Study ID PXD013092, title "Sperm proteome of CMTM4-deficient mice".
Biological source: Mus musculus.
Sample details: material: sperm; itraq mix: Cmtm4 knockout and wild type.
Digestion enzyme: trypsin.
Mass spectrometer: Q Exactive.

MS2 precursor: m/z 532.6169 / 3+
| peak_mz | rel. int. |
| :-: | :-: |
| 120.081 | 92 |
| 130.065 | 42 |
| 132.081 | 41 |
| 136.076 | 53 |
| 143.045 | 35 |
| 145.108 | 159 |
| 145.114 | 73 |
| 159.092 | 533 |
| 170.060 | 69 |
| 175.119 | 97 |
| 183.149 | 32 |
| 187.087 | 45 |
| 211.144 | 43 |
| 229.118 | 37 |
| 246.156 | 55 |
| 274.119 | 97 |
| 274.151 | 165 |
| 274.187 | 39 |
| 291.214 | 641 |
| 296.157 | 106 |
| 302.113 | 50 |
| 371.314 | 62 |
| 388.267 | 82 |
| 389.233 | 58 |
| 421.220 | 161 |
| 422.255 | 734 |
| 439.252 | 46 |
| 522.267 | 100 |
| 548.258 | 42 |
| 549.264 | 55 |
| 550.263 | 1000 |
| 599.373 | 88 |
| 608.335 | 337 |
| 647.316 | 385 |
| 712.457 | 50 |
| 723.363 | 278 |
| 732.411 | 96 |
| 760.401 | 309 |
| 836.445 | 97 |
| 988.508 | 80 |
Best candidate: (+144.10)-EFEPLLN(+0.98)WMK(+144.10) (confidence 99%)
Mods: an iTRAQ 4-plex tag on the N-terminus, deamidation on N7 and an iTRAQ 4-plex tag on K10
Elemental formula: C70[13C]6H114N14[15N]2O19S
Calculated monoisotopic mass: 1594.8309 Da
Precursor mass error: -1.3 ppm
Share of listed intensity explained: 85%
Bonds covered: 9 of 9
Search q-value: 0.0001
Species: Mus musculus
Precursor neutral mass: 1594.829 Da
Stretches of unproven order: none
Peak labels: 120.081 [immonium F]; 145.108 [tag ion]; 159.092 [immonium W]; 183.149 [PL-CO internal]; 211.144 [PL internal]; 229.118 [LN(+0.98) internal]; 246.156 [a1]; 274.119 [N(+0.98)W-CO internal]; 274.151 [b1]; 274.187 [y1-NH3]; 291.214 [y1]; 296.157 [y3-NH3^2]; 302.113 [N(+0.98)W internal]; 421.220 [b2]; 422.255 [y2]; 439.252 [PLLN(+0.98) internal]; 522.267 [a3]; 550.263 [b3]; 608.335 [y3]; 647.316 [b4]; 723.363 [y4]; 760.401 [b5]; 836.445 [y5]; 988.508 [b7]